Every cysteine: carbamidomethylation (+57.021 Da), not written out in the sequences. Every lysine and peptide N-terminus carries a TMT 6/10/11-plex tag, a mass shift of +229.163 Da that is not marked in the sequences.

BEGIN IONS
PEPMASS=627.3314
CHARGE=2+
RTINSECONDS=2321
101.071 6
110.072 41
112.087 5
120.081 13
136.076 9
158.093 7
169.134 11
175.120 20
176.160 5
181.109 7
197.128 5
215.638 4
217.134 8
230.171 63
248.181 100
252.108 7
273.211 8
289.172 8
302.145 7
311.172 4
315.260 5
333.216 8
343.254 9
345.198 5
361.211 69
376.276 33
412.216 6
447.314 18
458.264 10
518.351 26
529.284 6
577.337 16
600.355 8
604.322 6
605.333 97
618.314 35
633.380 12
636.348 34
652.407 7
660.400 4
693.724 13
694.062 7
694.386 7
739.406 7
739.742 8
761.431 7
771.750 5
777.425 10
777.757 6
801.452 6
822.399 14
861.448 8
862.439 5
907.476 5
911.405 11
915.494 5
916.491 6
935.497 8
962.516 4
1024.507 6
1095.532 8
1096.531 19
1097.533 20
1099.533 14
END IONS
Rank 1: LCDFGISGR (prob. 0.99)
Modifications: only the fixed ones
Error: +3.6 ppm
Bond coverage: 5 of 8
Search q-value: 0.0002
Observed mass: 1252.648 Da
Residues whose order the peaks leave open: C2-D3, F4-G5, S7-G8
Labelled peaks:
mz,ion
230.171,whole tag
618.314,b3
636.348,y6
175.120,y1
822.399,b5
120.081,F immonium
911.405,y8
343.254,b1
935.497,b6
158.093,y1-NH3
302.145,y3-NH3
112.087,R-NH3 immonium
315.260,a1

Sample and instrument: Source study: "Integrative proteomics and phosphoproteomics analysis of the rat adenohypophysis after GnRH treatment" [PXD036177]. Taxon: Rattus norvegicus. Adenohypophysis lysed in 8 M urea, reduced, alkylated, trypsin digested, TMT labelled, high-pH reverse-phase fractionated, IMAC phosphopeptide enrichment; EASY-nLC 1200 nanoLC coupled to Q Exactive HF-X, DDA, MaxQuant. Experimental condition: material: adenohypophysis; multiplexed conditions: negative control and GnRH (gonadorelin) treated. The protease here was trypsin. Note that fragmentation was by HCD.